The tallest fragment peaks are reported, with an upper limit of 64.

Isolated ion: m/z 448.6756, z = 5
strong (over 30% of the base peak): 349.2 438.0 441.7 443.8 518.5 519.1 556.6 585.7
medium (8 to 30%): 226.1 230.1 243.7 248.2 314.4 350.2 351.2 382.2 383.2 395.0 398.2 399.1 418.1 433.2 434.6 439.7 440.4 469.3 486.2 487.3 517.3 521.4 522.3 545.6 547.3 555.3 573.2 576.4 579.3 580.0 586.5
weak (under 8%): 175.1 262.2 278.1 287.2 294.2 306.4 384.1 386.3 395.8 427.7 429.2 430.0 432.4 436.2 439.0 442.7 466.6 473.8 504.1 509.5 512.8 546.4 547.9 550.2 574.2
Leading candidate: [TMT6plex]-STVK[TMT6plex]PK[TMT6plex]PQLSHSSR
Reliability: 99%
Alternative assignments: -
Formula: C90[13C]12H174N25[15N]3O27
Calculated mass: 2238.3417 Da
Mass error: -0.0 ppm
Bonds covered: 7 of 13
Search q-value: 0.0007
Protein: E3 ubiquitin-protein ligase RBBP6 (RBBP6, Q7Z6E9)
Protein positions: 1610-1623
Peak labels:
m/z 262.2: y(2)
m/z 349.2: y(3)
m/z 418.1: b(2)
m/z 438.0: b(4)++
m/z 486.2: y(4)
m/z 487.3: y(4) isotope
m/z 517.3: b(3)
m/z 555.3: y(5)-H2O
m/z 556.6: b(9)+++
m/z 573.2: y(5)
m/z 574.2: y(5) isotope
m/z 585.7: b(10)+++

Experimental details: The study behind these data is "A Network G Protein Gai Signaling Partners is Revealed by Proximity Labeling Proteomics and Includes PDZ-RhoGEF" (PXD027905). The biological source of the sample is Homo sapiens. The proteins had been digested by trypsin. The instrument in this experiment was Orbitrap Fusion; ions were fragmented by CID. Fragments were measured at unit resolution, so match them within 0.5 m/z.